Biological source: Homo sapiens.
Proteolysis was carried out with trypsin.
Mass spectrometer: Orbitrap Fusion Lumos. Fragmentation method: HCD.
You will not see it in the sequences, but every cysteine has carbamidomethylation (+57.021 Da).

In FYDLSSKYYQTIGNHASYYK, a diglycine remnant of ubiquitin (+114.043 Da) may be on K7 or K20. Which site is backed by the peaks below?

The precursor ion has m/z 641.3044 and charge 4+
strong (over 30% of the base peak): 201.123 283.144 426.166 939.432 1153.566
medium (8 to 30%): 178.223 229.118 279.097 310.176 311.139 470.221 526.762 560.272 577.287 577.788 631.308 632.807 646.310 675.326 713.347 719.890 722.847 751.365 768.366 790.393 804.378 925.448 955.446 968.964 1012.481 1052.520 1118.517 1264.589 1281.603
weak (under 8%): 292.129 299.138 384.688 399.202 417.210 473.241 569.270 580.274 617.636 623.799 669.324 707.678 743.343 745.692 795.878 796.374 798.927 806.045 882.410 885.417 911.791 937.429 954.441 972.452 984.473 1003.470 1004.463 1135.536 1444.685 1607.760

The peptide is FYDLSSK[+114.0429]YYQTIGNHASYYK, with the modification on K7. Placement on K7 fits y13 2+ at 804.378, y8 at 939.432 and y10 at 1153.566; placement on K20 does not.

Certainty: confident
Fragment annotation: 283.144: a2; 939.432: y8; 201.123: int. LS; 426.166: b3; 1153.566: y10; 804.378: y13 2+; 632.807: y11-NH3 2+; 722.847: y12 2+; 311.139: b2; 1012.481: y16 2+; 1052.520: y9; 631.308: y5; 560.272: y4; 675.326: y16 3+; 577.788: y10 2+ iso1; 470.221: y8 2+; 577.287: y10 2+; 768.366: y6; 229.118: int. DL; 310.176: y2; 526.762: y9 2+; 968.964: y15 2+; 279.097: int. YD; 1281.603: prec 2+; 925.448: y14 2+; 751.365: y18 3+; 646.310: y15 3+; 955.446: b7; 1118.517: b8; 1264.589: y11-NH3; 1444.685: y12; 882.410: y7; 292.129: int. YQ; 384.688: y6 2+; 417.210: int. SSK[+114.0429]; 1607.760: y13; 569.270: int. K[+114.0429]YY; 580.274: int. SSK[+114.0429]Y; 399.202: int. SSK[+114.0429]-H2O; 473.241: y3; 1003.470: y16-H2O 2+